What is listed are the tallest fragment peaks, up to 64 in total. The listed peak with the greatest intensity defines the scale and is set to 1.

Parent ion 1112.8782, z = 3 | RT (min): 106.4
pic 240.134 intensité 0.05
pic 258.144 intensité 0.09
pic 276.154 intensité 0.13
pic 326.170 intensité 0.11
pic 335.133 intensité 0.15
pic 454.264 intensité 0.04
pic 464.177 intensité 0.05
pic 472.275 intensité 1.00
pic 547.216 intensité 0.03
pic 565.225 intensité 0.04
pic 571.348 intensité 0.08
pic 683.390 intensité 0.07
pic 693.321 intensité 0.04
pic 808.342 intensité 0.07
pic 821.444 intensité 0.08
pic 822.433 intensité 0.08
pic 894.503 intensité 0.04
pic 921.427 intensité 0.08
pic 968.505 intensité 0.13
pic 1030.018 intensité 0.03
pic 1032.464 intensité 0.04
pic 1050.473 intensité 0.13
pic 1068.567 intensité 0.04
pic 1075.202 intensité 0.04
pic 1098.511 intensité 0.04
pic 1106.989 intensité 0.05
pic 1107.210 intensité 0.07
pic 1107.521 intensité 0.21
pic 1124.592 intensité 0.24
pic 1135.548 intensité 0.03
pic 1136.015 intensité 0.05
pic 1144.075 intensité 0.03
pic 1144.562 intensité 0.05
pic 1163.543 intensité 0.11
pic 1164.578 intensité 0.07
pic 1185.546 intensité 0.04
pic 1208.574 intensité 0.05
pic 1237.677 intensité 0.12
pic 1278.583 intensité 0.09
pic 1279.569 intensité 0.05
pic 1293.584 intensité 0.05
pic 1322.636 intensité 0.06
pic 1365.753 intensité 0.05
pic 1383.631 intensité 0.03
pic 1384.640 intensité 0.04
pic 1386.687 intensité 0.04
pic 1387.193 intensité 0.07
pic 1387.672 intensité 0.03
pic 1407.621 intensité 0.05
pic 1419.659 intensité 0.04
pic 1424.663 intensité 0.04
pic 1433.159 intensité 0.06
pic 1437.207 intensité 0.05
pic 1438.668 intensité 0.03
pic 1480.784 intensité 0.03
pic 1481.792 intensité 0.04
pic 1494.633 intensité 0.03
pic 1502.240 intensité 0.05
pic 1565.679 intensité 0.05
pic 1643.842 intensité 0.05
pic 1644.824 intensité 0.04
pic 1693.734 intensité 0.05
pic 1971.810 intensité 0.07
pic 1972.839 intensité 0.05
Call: NGYETKDLEIDESAQYDKIGVFSYVPVEK [secure]
Mods: none | Calculated monoisotopic mass: 3335.6085 Da | Matched intensity: 82% | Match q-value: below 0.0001 | Source protein: Spore membrane component (BATR1942_09340, A0ABM5LYI6) | Residues: 307-335
Ion assignments:
| m/z | ion |
|---|---|
| 472.275 | y4 |
| 1124.592 | y10 |
| 335.133 | b3 |
| 276.154 | y2 |
| 1050.473 | b9 |
| 968.505 | y8 |
| 1237.677 | y11 |
| 1163.543 | b10 |
| 326.170 | internal PVE |
| 1278.583 | b11 |
| 258.144 | y2-H2O |
| 571.348 | y5 |
| 921.427 | b8 |
| 821.444 | y7 |
| 822.433 | y14 2+ |
| 1387.193 | y24 2+ M+1 |
| 808.342 | b7 |
| 1971.810 | b17 |
| 683.390 | y12 2+ |
| 1107.210 | p-NH3 3+ |
| 1433.159 | b25 2+ |
| 1322.636 | y23 2+ |
| 1643.842 | y14 |
| 1693.734 | b15 |
| 1293.584 | b23-NH3 2+ |
| 1407.621 | b12 |
| 1437.207 | y25 2+ |
| 1565.679 | b14 |
| 1106.989 | b19 2+ |
| 464.177 | b4 |
| 1365.753 | y12 |
| 1208.574 | y21 2+ |
| 565.225 | b5 |
| 454.264 | y4-H2O |
| 1032.464 | b9-H2O |
| 1098.511 | b19-NH3 2+ |
| 1424.663 | b25-NH3 2+ |
| 1481.792 | y13 M+1 |
| 1386.687 | y24 2+ |
| 693.321 | b6 |
| 1383.631 | b24 2+ |
| 1144.075 | y20 2+ |
| 1494.633 | b13 |
| 1030.018 | y18 2+ |
| 547.216 | b5-H2O |
| 1480.784 | y13 |
| 1135.548 | b20 2+ |

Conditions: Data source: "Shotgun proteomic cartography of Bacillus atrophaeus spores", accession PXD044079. The biological material was derived from Bacillus atrophaeus ATCC 9372. Experimental condition: strain: ATCC 9372; material: spores; extract: SDS-PAGE single band, trypsin digest. Proteins were subjected to digestion with trypsin. The instrument was Q Exactive HF.